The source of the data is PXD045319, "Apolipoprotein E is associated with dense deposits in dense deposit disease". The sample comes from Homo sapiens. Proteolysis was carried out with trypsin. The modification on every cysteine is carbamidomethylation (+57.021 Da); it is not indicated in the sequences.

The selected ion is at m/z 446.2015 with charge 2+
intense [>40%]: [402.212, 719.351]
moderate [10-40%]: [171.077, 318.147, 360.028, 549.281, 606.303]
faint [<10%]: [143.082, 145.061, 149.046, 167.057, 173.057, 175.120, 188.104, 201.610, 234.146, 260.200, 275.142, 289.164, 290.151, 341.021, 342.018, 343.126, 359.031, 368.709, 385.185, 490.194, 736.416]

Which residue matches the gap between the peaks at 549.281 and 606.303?
Peak-to-peak difference 57.022; matches glycine (G), residue mass 57.021.

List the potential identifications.
GDP(ox)GFP(ox)GGR
Probability: 90%

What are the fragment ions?
y1 175.120
y3 289.164
y4 402.212
y4 2+ 201.610
y5 549.281
y5 2+ 275.142
y6 606.303
y7 719.351
b2 173.057
b4 343.126
b5 490.194
y4-NH3 385.185
a2 145.061
P(ox)G-CO internal 143.082
P(ox)G internal 171.077
P(ox)GF internal 318.147